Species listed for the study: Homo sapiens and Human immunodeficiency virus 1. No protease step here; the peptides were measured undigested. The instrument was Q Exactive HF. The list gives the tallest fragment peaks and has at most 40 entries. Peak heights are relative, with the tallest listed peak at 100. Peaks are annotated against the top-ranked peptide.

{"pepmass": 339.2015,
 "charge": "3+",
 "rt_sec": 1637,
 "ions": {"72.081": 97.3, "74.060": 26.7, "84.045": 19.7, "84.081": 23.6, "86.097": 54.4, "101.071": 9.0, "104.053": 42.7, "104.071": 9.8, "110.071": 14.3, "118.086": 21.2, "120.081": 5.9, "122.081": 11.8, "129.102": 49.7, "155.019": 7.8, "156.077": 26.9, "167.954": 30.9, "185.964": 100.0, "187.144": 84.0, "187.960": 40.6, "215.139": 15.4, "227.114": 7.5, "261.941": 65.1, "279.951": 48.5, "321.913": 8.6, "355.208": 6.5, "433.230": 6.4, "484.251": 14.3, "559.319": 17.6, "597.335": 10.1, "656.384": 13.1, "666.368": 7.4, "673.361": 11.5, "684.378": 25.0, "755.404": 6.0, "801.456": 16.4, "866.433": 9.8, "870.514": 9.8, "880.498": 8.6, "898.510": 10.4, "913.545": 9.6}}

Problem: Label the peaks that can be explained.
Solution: 118.086 y1, 559.319 y5, 673.361 y6, 801.456 y7, 215.139 b2, 898.510 b8, 880.498 b8-H2O, 74.060 a1, 187.144 a2, 870.514 a8, 72.081 Imm-V, 84.081 Imm-K-NH3, 86.097 Imm-L/I

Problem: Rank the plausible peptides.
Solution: TIKNPRSTV
Chance of being right: 0.99

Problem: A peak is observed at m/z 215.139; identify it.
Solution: You are looking at b2 at m/z 215.139, which corresponds to the first 2 residues (TI), charge 1+.

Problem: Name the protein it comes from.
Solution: T-complex protein 1 subunit eta (CCT7, Q99832, Homo sapiens), residues 519 to 527.